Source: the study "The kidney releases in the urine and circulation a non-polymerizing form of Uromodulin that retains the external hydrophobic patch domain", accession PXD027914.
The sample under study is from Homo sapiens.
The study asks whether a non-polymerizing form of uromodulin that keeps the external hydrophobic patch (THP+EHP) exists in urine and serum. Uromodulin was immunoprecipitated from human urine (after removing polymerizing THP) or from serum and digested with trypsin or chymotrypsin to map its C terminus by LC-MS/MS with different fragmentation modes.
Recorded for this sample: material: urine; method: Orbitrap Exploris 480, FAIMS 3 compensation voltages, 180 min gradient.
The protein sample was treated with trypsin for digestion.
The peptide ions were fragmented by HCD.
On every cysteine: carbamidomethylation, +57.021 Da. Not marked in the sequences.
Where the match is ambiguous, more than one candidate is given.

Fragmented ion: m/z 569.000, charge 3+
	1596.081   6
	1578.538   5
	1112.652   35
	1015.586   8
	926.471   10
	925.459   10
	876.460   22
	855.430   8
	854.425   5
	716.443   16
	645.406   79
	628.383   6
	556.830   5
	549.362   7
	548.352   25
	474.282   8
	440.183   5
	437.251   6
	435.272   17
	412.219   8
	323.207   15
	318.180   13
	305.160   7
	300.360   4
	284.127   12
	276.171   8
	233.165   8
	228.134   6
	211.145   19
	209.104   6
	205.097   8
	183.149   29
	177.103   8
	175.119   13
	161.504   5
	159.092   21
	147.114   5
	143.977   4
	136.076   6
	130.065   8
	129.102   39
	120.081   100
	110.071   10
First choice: FGLFKPGEIAPLLFR (99%)
Modifications: none; Chemical formula: C85H129N19O18; Monoisotopic mass: 1703.9763 Da; Matched intensity: 68%; Bonds covered: 10 of 14
Ions assigned: y1+ = 175.119, y3+ = 435.272, y4+ = 548.352, y5+ = 645.406, y5++ = 323.207, y6+ = 716.443, y9+ = 1015.586, y10+ = 1112.652, y10++ = 556.830, b2+ = 205.097, b3+ = 318.180, b8+ = 876.460, y2-NH3+ = 305.160, y5-NH3+ = 628.383, a2+ = 177.103, internal-PL-CO = 183.149, internal-PL = 211.145, internal-FK = 276.171, internal-KPGE = 412.219, F immonium = 120.081